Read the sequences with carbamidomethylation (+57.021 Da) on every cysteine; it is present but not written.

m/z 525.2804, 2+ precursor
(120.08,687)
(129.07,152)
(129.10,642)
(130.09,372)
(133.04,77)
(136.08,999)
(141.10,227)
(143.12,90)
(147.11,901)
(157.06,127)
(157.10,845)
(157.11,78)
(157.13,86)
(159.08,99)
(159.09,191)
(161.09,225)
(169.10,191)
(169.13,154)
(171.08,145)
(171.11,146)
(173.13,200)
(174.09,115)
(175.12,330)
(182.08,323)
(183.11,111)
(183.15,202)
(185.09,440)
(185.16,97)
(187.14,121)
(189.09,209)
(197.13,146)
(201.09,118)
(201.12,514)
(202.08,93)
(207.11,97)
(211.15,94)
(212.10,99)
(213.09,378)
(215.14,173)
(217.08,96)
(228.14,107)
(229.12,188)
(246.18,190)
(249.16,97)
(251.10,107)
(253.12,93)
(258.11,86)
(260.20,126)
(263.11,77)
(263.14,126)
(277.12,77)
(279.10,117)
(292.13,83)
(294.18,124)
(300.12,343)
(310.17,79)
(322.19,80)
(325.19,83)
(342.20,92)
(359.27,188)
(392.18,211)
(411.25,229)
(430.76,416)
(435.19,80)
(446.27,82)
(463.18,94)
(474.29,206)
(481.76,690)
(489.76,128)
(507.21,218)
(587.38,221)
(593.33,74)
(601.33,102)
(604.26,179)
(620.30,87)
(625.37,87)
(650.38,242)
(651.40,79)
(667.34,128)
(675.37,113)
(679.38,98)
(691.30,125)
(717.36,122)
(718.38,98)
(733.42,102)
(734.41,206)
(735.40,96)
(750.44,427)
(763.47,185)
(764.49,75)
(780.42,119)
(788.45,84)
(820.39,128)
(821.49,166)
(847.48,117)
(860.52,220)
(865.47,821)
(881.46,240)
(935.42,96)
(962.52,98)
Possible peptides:
#1 SPDYIDIVK [99%]
Chemical formula: C48H76N10O16
Monoisotopic mass: 1048.5441 Da
Explained intensity: 42%
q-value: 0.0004
Residues the ladder does not order: none
Matched peaks: imm Y 136.08 | y1 147.11 | a2 157.10 | y7 865.47 | y8++ 481.76 | y1-H2O 129.10 | b2 185.09 | y6 750.44 | y1-NH3 130.09 | b3 300.12 | y5 587.38 | internal-DYID 507.21 | internal-DYI 392.18 | y4 474.29 | y2 246.18 | y3 359.27 | internal-PDYID 604.26 | b6 691.30 | y6-NH3 733.42 | y8 962.52 | b4 463.18 | internal-IDI 342.20 | a4 435.19

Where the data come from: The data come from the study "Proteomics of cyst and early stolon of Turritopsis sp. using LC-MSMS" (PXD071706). Conditions of this sample: organism: Turritopsis sp; material: early stolon; treatment: mechanical injury. The peptides result from digestion with trypsin. The fragmentation method was HCD, and the measurements were made on LTQ Orbitrap.